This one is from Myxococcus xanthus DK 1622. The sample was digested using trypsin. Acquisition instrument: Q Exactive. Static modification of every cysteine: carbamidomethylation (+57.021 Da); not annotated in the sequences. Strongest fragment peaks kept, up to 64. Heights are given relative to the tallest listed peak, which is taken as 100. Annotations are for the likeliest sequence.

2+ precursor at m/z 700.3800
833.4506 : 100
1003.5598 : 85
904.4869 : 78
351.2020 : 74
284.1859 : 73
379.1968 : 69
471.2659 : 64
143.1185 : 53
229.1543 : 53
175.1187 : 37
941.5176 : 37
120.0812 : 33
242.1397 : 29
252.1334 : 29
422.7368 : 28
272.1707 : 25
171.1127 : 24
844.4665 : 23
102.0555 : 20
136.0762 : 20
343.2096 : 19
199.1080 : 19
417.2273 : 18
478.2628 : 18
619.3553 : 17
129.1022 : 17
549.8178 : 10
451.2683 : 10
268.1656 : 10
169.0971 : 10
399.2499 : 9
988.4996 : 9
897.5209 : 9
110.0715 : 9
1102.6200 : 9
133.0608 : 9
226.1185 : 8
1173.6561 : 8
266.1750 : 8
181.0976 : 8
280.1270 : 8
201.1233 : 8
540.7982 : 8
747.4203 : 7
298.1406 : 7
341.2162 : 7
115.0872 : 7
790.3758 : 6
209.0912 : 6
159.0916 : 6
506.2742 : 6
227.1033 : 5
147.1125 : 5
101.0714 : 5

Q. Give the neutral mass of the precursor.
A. In daltons, 1398.745, from (m/z − 1.00728) × 2.

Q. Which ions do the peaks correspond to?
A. a1+ = 102.0555 | imm Y = 136.0762 | internal-AV-CO = 143.1185 | internal-PA = 169.0971 | internal-AV = 171.1127 | y1+ = 175.1187 | a2+ = 199.1080 | b2-H2O+ = 209.0912 | internal-APG = 226.1185 | b2+ = 227.1033 | internal-PAV = 268.1656 | b3-H2O+ = 280.1270 | b3+ = 298.1406 | internal-AVVA = 341.2162 | b4-H2O+ = 379.1968 | y7++ = 417.2273 | y3+ = 451.2683 | b5-H2O+ = 478.2628 | y7+ = 833.4506 | y8+ = 904.4869 | y9+ = 1003.5598 | y10+ = 1102.6200 | y11+ = 1173.6561

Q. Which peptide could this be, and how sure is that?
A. EPAVVAPGLDYLR (prob. 99%)

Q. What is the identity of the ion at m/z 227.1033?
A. m/z 227.1033: b2+, the first 2 residues (EP), charge 1+.

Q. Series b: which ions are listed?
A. b2 and b3.